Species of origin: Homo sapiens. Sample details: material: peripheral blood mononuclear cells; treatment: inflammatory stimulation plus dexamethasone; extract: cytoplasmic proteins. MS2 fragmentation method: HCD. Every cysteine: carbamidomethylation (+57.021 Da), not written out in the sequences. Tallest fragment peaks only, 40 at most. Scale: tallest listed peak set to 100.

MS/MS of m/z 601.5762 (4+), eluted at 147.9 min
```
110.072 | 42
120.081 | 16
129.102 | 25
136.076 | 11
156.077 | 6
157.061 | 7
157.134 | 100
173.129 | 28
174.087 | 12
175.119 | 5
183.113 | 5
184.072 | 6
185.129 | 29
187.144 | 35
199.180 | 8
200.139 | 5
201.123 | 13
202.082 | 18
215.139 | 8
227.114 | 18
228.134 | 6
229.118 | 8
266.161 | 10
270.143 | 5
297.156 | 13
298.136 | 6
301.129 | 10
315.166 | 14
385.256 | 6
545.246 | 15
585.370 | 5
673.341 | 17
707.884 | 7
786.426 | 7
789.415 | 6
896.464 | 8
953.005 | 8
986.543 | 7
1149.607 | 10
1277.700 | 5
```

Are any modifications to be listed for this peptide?
None to report.

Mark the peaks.
227.114 -> y2 +HA | 545.246 -> y5 +GNF | 673.341 -> y6 +K | 786.426 -> y7 +I | 986.543 -> y9 +SL | 1149.607 -> y10 +Y | 1277.700 -> y11 +K | 707.884 -> y12++ +H | 789.415 -> y13++ +Y | 896.464 -> y15++ +DV | 953.005 -> y16++ +I | 185.129 -> b2 +AL | 157.134 -> a2 | 173.129 -> int. SI-CO | 174.087 -> int. NS-CO | 183.113 -> int. SI-H2O | 184.072 -> int. NS-H2O | 200.139 -> int. LN-CO | 201.123 -> int. SI | 202.082 -> int. NS | 228.134 -> int. LN | 229.118 -> int. ID | 266.161 -> int. HK | 297.156 -> int. LNS-H2O | 301.129 -> int. YH | 315.166 -> int. LNS | 110.072 -> imm. H | 120.081 -> imm. F | 136.076 -> imm. Y

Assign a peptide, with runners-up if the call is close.
ALNSIIDVYHKYSLIKGNFHA 0.99

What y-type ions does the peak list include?
y2, y5, y6, y7, y9, y10, y11, y12, y13, y15 and y16.

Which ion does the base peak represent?
m/z 157.134 is assigned as a2, that is, the first 2 residues (AL), charge 1+, minus CO.

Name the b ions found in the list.
b2.